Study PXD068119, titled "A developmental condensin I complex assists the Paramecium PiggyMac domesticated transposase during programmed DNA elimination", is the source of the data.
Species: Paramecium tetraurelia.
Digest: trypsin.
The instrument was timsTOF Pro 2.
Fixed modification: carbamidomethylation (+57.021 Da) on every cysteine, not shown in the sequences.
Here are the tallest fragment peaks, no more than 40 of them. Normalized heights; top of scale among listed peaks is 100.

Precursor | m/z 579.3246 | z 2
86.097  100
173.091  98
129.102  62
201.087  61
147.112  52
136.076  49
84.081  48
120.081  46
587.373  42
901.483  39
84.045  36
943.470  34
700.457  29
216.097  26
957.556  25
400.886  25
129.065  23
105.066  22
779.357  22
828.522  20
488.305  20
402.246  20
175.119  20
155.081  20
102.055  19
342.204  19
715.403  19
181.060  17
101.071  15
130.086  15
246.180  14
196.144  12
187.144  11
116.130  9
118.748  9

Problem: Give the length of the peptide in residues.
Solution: Residue count: 10.

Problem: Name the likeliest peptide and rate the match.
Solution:
  AEEQIVEIVK - 99%

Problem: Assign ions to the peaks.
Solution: L/I immonium at 86.097, a2 at 173.091, y1-H2O at 129.102, b2 at 201.087, y1 at 147.112, K-NH3 immonium at 84.081, y5 at 587.373, E-H2O immonium at 84.045, y6 at 700.457, y8 at 957.556, y7 at 828.522, y4 at 488.305, E immonium at 102.055, int IVE at 342.204, Q immonium at 101.071, y1-NH3 at 130.086, y2 at 246.180

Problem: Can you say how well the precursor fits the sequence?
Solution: From the calculated m/z, 579.3243, an error of +0.6 ppm follows.

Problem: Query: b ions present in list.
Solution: b2.

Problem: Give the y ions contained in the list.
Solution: y1, y2, y4, y5, y6, y7 and y8.

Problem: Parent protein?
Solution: Major vault protein (GSPATT00021177001, A0DWW7), residues 155 to 164.